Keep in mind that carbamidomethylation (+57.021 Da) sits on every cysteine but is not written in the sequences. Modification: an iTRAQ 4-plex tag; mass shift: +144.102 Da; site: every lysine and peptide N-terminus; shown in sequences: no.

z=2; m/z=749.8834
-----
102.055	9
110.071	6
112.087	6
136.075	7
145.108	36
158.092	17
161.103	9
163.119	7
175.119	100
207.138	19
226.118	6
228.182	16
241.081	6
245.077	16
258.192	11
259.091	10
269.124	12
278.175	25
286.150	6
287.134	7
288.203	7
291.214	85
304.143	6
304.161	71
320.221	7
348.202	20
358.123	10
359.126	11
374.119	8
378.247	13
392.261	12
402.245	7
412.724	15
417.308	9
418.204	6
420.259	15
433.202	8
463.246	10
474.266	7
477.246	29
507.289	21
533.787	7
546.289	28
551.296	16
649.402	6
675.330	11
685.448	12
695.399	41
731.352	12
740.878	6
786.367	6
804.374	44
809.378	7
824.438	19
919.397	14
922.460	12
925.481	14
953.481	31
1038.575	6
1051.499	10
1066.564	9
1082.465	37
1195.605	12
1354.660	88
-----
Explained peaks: 175.12 [y1 +R], 304.16 [y2 +E], 433.20 [y3 +E], 546.29 [y4 +L], 675.33 [y5 +E], 804.37 [y6 +E], 919.40 [y7 +D], 1082.47 [y8 +Y], 417.31 [b1 +K], 695.40 [b3 +YD], 824.44 [b4 +E], 412.72 [b4^2+], 953.48 [b5 +E], 477.25 [b5^2+], 1066.56 [b6 +L], 533.79 [b6^2+], 1195.61 [b7 +E], 158.09 [y1-NH3], 286.15 [y2-H2O], 287.13 [y2-NH3], 786.37 [y6-H2O], 925.48 [a5], 1038.58 [a6], 740.88 [p-H2O^2+], 241.08 [int. EE-H2O], 245.08 [int. DE], 259.09 [int. EE], 374.12 [int. DEE], 102.06 [immonium E], 112.09 [immonium R-NH3], 136.08 [immonium Y], 145.11 [intact tag]
Proposed peptide: KYDEELEER, 99%
Elemental formula: C59[13C]6H103N15[15N]2O23; Precursor mass error: -2.2 ppm; Share of listed intensity explained: 56%; Backbone bonds with an ion: 8 of 8; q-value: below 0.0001; Protein's organism: Mus musculus; Observed mass: 1497.752 Da

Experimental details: Organism: Mus musculus. Recorded for this sample: material: sperm; itraq mix: Cmtm4 knockout and wild type. Proteins were digested with trypsin. Spectra were acquired on Q Exactive.